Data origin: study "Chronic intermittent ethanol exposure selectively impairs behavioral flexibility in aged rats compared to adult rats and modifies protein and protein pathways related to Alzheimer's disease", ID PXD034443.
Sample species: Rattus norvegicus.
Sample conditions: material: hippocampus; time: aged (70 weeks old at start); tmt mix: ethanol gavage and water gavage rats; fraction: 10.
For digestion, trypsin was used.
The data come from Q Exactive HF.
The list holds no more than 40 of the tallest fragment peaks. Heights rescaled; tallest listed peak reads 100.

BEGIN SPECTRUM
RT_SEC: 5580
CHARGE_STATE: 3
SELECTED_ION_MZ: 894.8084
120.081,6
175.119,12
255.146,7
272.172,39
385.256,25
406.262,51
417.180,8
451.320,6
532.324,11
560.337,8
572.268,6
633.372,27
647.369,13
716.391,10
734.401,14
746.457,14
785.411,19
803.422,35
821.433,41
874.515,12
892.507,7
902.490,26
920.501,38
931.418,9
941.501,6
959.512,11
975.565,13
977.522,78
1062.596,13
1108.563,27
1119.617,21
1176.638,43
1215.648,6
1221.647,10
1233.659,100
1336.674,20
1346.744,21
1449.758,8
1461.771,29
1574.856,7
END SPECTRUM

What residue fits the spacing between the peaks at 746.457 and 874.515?
Observed difference: 128.058. Matching residue: glutamine (Q). Residue mass: 128.059.

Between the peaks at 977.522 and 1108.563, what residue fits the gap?
The match is methionine (M): gap 131.041, residue mass 131.040.

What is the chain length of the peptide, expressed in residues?
24 amino acid residues.

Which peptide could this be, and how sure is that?
(+304.21)-TPGSSSVGMLDLGGGSTQITFLPR (confidence 0.99)

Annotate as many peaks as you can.
175.12 (y1), 272.17 (y2), 385.26 (y3), 532.32 (y4), 633.37 (y5), 746.46 (y6), 874.52 (y7), 975.57 (y8), 1062.60 (y9), 1119.62 (y10), 1176.64 (y11), 1233.66 (y12), 1346.74 (y13), 1461.77 (y14), 1574.86 (y15), 406.26 (b1), 560.34 (b3), 647.37 (b4), 734.40 (b5), 821.43 (b6), 920.50 (b7), 977.52 (b8), 1108.56 (b9), 1221.65 (b10), 1336.67 (b11), 1449.76 (b12), 255.15 (y2-17), 1215.65 (y12-18), 716.39 (b5-18), 803.42 (b6-18), 902.49 (b7-18), 959.51 (b8-18), 892.51 (a7), 417.18 (GMLD internal), 120.08 (imm F)

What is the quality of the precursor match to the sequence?
A theoretical m/z of 894.8079 puts the error at +0.5 ppm.

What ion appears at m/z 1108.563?
The ion b9 gives the peak at m/z 1108.563; it corresponds to the first 9 residues (TPGSSSVGM), charge 1+.